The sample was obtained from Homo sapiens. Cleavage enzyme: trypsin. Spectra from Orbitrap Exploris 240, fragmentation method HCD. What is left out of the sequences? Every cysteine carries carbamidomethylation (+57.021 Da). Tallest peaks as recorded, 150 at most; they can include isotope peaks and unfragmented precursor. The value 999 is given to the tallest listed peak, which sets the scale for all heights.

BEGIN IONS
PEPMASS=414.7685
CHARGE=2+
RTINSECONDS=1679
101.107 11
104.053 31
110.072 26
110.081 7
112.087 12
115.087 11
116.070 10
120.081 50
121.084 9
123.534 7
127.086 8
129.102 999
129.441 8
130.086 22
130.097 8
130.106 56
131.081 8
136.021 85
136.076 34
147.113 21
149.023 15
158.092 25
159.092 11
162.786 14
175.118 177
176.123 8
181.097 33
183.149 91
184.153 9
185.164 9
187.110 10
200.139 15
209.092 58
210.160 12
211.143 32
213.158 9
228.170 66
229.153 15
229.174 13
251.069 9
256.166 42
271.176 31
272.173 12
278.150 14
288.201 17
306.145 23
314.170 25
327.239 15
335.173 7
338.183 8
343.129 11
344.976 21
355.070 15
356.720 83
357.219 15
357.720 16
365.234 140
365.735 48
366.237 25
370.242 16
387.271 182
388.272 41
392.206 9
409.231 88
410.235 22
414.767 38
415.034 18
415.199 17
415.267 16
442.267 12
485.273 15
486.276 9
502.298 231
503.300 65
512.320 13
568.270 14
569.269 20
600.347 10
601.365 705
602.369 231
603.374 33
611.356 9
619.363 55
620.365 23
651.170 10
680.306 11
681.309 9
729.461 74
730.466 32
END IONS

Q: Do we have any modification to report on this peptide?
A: No modification to report.

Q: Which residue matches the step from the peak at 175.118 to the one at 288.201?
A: The gap is 113.083, which matches leucine or isoleucine (L/I), residue mass 113.084.

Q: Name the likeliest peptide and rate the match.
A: VKVDVLR (firm)

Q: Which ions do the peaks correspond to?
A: y5 at 601.365; y5 M+1 at 602.369; y4 at 502.298; y3 at 387.271; y1 at 175.118; y6(2+) at 365.234; y6-NH3(2+) at 356.720; y6 at 729.461; b2 at 228.170; y4 M+1 at 503.300; y6(2+) M+1 at 365.735; y3 M+1 at 388.272; prec(2+) at 414.767; y5 M+2 at 603.374; y6 M+1 at 730.466; b2-NH3 at 211.143; y2-NH3 at 271.176; VDV internal at 314.170; y6(2+) M+2 at 366.237; y1-NH3 at 158.092; y2 at 288.201; prec(2+) M+1 at 415.267; y3-NH3 at 370.242; y6-NH3(2+) M+1 at 357.219; b3 at 327.239; y4-NH3 at 485.273; b2 M+1 at 229.174; immonium R-NH3 at 112.087; b4 at 442.267; b2-H2O at 210.160; immonium K at 101.107; y4-NH3 M+1 at 486.276; VL-CO internal at 185.164; VL internal at 213.158; y1 M+1 at 176.123

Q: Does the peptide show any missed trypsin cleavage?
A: 1; cleavage was missed after K2.